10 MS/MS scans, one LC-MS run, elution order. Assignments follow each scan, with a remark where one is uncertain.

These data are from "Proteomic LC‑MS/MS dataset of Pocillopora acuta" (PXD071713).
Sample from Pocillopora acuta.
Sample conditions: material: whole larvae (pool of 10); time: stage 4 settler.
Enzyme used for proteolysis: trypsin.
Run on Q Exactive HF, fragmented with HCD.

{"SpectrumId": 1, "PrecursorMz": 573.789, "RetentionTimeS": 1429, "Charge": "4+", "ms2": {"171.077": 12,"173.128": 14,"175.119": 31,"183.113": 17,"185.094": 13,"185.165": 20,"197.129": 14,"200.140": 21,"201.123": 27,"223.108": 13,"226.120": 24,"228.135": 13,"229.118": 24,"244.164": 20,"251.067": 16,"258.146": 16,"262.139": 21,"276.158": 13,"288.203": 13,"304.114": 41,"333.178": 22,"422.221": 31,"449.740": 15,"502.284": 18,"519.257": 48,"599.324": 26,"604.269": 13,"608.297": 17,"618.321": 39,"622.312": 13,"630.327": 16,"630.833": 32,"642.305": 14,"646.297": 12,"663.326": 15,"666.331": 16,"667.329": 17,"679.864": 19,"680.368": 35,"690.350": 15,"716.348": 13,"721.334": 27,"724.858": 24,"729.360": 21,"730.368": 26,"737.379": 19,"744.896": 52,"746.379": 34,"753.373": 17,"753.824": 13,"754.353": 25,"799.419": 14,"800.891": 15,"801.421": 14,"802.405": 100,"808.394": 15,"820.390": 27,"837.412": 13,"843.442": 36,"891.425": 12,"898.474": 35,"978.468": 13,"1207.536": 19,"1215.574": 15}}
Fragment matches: 262.139 y2, 333.178 y3, 519.257 y4, 618.321 y5, 746.379 y6, 843.442 y7, 422.221 y7²⁺, 502.284 b10²⁺, 724.858 b14²⁺, 837.412 b16²⁺, 729.360 y6-NH3, 716.348 b14-NH3²⁺, 730.368 y6-NH3 iso1
ID: KLPSGANHVVESNDPQVWADK picked at isotope +1 (confidence 90%)

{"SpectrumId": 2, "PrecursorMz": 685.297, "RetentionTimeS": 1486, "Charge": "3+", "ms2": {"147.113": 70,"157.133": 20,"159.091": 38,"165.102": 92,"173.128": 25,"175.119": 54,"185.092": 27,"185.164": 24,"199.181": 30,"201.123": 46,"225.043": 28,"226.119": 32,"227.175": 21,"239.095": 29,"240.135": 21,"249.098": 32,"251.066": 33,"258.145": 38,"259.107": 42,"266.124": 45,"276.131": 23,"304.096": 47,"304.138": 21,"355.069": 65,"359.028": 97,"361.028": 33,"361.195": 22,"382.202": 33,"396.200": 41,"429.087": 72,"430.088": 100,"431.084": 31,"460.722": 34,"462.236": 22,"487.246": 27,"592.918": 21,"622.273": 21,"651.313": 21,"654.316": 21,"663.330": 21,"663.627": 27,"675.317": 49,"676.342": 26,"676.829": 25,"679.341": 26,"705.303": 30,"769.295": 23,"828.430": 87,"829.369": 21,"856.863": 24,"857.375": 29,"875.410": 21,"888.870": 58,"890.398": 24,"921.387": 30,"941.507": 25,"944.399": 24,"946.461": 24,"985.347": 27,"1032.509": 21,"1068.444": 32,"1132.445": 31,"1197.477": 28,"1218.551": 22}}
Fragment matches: 147.113 y1, 462.236 y3, 622.273 y4, 769.295 y5, 1132.445 y8, 592.918 y13³⁺, 276.131 b2, 396.200 b6²⁺, 460.722 b7²⁺, 888.870 b13²⁺, 258.145 y2-H2O, 705.303 y5-CH4SO, 1068.444 y8-CH4SO, 259.107 b2-NH3, 944.399 b14-H2O²⁺, 159.091 Imm-W
ID: FQHQIHEFTDM[Oxidation]C[Carbamidomethyl]WEK picked at isotope +2 (confidence 99%)

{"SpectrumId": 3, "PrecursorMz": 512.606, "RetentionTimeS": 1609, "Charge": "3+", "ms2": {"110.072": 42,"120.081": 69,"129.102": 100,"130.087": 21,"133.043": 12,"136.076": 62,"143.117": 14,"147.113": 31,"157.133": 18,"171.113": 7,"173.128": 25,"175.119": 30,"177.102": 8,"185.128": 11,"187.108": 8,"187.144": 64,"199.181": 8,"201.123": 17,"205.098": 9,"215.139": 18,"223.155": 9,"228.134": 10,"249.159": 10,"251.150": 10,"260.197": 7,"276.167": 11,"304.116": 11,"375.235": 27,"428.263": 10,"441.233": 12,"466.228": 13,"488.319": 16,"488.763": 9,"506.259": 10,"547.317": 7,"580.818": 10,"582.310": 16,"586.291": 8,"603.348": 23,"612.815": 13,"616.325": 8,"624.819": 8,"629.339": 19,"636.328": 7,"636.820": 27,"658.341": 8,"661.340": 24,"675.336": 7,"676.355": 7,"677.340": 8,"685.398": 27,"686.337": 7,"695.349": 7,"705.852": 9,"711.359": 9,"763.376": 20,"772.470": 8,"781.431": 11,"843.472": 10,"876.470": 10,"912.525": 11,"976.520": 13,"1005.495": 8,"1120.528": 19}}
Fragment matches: 175.119 y1, 276.167 y2, 375.235 y3, 488.319 y4, 603.348 y5, 763.376 y6, 1005.495 y8, 1120.528 y9, 624.819 y10²⁺, 675.336 y11²⁺, 185.128 b2, 658.341 b6, 466.228 b8²⁺, 157.133 a2, 506.259 p-NH3³⁺, 133.043 Imm-C(cam)
ID: IATKDELC[Carbamidomethyl]DIVTR picked at isotope +2 (confidence 99%)

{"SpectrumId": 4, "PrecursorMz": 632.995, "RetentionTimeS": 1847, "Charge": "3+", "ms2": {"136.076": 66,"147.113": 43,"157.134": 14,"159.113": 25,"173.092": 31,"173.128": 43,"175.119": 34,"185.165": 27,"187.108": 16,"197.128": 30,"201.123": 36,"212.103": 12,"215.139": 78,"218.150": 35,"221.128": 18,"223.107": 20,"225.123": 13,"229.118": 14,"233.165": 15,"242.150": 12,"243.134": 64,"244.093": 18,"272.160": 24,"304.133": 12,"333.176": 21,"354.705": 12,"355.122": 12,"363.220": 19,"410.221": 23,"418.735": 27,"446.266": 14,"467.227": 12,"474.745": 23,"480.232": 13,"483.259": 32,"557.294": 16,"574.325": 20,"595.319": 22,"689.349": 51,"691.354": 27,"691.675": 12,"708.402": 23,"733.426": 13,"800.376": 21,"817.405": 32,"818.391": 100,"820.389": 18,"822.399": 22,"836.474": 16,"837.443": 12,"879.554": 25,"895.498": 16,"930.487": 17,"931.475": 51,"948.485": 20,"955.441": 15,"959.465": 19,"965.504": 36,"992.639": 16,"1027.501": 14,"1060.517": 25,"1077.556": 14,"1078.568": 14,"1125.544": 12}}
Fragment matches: 147.113 y1, 218.150 y2, 333.176 y3, 446.266 y4, 574.325 y5, 689.349 y6, 818.391 y7, 931.475 y8, 1060.517 y9, 595.319 b5, 708.402 b6, 354.705 b6²⁺, 836.474 b7, 418.735 b7²⁺, 965.504 b8, 483.259 b8²⁺, 201.123 y2-NH3, 557.294 y5-NH3, 800.376 y7-H2O, 410.221 b7-NH3²⁺, 948.485 b8-NH3, 474.745 b8-NH3²⁺, 197.128 int LT-H2O, 215.139 int LT, 225.123 int EI-H2O, 229.118 int DL, 242.150 int LQ, 243.134 int EI, 244.093 int DQ, 467.227 int LTHD
ID: KLTHDLQEIEDQLDAK picked at isotope +1 (confidence 99%)

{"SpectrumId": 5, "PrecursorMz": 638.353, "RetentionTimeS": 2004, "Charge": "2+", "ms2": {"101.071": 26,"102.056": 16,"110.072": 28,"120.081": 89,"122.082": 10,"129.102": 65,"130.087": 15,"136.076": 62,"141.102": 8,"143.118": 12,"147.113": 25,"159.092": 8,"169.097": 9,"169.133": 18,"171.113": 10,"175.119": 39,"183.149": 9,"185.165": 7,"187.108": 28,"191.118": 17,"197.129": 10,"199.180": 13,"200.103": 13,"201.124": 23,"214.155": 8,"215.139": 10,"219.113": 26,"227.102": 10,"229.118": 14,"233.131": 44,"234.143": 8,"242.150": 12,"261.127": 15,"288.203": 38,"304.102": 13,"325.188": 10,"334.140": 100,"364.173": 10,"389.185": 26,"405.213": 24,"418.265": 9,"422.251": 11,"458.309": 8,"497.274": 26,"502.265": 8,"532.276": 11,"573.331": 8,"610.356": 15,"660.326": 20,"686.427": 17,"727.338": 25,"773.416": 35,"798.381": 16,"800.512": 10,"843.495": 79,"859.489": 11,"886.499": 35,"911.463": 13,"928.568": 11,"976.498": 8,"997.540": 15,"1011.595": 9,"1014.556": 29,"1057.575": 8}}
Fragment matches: 175.119 y1, 458.309 y4, 573.331 y5, 686.427 y6, 200.103 b2, 1057.575 y9-NH3, 798.381 b7-H2O, 101.071 Imm-Q
ID: AQM[Oxidation]QILDAIVR picked at isotope +2 (confidence 65%) or anything else (confidence 35%)

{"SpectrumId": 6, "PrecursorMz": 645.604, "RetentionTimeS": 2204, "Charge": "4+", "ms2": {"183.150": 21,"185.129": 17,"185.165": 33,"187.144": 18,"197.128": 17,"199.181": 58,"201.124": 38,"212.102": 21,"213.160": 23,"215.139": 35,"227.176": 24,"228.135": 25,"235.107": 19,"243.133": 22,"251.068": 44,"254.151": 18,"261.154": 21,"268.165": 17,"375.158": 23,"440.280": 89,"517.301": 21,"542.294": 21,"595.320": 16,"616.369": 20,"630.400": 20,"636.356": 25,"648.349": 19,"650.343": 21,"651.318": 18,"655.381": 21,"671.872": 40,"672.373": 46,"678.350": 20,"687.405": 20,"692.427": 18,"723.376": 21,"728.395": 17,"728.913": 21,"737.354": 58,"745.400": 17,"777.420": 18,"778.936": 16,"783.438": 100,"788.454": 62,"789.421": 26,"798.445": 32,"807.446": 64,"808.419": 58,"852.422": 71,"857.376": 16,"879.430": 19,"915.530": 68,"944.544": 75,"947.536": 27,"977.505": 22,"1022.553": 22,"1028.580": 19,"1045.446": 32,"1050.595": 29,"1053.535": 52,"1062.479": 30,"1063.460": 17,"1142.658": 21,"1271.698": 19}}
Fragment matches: 630.400 y5, 915.530 y8, 1142.658 y10, 1271.698 y11, 636.356 y11²⁺, 671.872 y12²⁺, 778.936 y14²⁺, 807.446 y15²⁺, 212.102 b2, 595.320 b6, 723.376 b7, 852.422 b8, 728.395 y6-NH3, 798.445 y15-H2O²⁺, 672.373 y12²⁺ iso1
ID: NPKPSAQEIGTLAENLGLDKEVVR picked at isotope +1 (confidence 90%)

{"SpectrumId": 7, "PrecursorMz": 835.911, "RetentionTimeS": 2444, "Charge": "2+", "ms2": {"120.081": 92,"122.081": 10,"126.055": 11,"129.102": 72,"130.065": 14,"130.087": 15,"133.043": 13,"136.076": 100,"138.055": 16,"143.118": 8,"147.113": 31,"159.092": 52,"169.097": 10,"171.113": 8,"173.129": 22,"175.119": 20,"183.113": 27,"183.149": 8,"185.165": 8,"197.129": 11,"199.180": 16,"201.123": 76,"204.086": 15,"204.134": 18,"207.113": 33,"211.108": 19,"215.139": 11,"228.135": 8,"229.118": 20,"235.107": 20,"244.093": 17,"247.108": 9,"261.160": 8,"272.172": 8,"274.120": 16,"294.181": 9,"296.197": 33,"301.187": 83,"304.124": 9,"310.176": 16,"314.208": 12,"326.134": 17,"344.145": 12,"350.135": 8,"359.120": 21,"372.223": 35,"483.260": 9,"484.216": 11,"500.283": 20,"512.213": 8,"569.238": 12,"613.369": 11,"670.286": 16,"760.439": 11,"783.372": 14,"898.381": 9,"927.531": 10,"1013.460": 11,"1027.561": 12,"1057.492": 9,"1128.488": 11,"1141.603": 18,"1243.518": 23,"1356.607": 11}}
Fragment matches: 147.113 y1, 294.181 y2, 569.238 y4, 670.286 y5, 783.372 y6, 1013.460 y8, 1128.488 y9, 1243.518 y10, 1356.607 y11, 201.123 b2, 314.208 b3, 129.102 y1-H2O, 130.087 y1-NH3, 183.113 b2-H2O, 296.197 b3-H2O, 173.129 a2, 344.145 int LDD, 120.081 Imm-F, 133.043 Imm-C(cam)
ID: ISLLDDTELTC[Carbamidomethyl]DFK picked at isotope +1 (confidence 99%)

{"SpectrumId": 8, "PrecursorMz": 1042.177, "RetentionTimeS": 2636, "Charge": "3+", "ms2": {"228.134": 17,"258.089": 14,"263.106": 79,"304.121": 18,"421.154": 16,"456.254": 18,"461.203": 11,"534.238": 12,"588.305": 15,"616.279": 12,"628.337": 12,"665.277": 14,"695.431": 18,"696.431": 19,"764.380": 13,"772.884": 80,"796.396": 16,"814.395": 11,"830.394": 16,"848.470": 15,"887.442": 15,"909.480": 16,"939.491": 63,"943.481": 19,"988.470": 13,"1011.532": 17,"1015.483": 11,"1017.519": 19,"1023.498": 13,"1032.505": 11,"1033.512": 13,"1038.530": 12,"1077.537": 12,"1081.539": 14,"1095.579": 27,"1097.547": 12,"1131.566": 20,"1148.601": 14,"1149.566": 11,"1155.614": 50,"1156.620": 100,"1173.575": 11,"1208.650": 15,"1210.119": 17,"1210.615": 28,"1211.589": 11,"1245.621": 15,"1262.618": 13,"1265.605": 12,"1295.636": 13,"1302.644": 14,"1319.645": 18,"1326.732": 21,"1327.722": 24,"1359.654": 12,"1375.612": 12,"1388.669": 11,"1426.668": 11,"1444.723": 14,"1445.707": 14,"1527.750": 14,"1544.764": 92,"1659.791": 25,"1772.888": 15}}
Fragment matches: 588.305 y5, 848.470 y7, 1011.532 y8, 1148.601 y9, 1262.618 y10, 1319.645 y11, 1544.764 y13, 772.884 y13²⁺, 1659.791 y14, 830.394 y14²⁺, 1772.888 y15, 943.481 y16²⁺, 1081.539 y18²⁺, 1210.119 y21²⁺, 1245.621 y22²⁺, 1302.644 y23²⁺, 228.134 b3, 1211.589 b22²⁺, 1131.566 y9-NH3, 1527.750 y13-NH3, 764.380 y13-NH3²⁺, 616.279 b6-NH3, 1210.615 y21²⁺ iso1
ID: AVGYQNAGTVEFLLDPQGNHYFIEVNAR picked at isotope +2 (confidence 65%) or AVGYQ[Deamidated]NAGTVEFLLDPQGNHYFIEVNAR picked at isotope +1 (confidence 25%) or AVGYQN[Deamidated]AGTVEFLLDPQGNHYFIEVNAR picked at isotope +1 (confidence 10%)
The extra dalton could be deamidation or an isotope peak.

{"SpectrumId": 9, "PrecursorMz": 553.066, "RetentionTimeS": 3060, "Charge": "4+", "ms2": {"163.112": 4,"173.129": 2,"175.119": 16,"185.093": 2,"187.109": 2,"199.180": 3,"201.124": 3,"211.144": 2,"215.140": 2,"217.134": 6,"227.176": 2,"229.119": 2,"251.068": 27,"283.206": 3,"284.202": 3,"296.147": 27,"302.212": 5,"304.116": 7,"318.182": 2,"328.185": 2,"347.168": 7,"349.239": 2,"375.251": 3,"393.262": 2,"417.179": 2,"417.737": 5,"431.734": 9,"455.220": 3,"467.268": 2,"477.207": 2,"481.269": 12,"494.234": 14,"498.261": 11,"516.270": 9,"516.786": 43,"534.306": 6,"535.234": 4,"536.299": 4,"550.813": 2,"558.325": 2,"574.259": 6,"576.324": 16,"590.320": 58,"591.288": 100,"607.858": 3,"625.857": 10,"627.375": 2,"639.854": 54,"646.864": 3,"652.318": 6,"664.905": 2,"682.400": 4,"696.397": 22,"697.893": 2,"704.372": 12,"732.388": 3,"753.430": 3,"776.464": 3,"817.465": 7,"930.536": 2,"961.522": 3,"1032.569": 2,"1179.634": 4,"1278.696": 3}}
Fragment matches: 175.119 y1, 494.234 y4, 591.288 y5, 296.147 y5²⁺, 704.372 y6, 930.536 y8, 652.318 b6, 431.734 b8²⁺, 961.522 b9, 481.269 b9²⁺, 1032.569 b10, 516.786 b10²⁺, 1179.634 b11, 590.320 b11²⁺, 1278.696 b12, 639.854 b12²⁺, 696.397 b13²⁺, 477.207 y4-NH3, 574.259 y5-NH3, 199.180 int LL-CO, 211.144 int PL, 227.176 int LL, 318.182 int VAF, 417.179 int PFGD
ID: KAM[Oxidation]APHPLVAFVLLLPFGDR picked at isotope +1 (confidence 95%)

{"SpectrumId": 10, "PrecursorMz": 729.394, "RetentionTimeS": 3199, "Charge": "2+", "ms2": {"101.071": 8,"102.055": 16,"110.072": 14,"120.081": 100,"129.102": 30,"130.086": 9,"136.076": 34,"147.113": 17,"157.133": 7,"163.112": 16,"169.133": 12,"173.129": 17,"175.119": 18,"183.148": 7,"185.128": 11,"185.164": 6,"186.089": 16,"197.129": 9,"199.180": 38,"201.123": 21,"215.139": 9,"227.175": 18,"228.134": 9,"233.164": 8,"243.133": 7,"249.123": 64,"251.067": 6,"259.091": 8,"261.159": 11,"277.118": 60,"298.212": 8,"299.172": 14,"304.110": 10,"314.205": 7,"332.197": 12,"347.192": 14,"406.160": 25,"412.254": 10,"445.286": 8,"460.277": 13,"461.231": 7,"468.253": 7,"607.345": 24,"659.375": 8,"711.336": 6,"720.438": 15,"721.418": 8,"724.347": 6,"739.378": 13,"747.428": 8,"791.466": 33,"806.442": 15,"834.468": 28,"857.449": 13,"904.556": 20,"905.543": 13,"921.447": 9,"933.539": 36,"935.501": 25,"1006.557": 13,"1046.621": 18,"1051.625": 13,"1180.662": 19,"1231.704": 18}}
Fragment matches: 147.113 y1, 347.192 y3, 460.277 y4, 607.345 y5, 791.466 y7, 904.556 y8, 1051.625 y9, 1180.662 y10, 277.118 b2, 406.160 b3, 129.102 y1-H2O, 130.086 y1-NH3, 249.123 a2, 298.212 int LAI, 332.197 int FLA, 102.055 Imm-E, 120.081 Imm-F
ID: FEEFLAIFLAEK picked at isotope +1 (confidence 99%)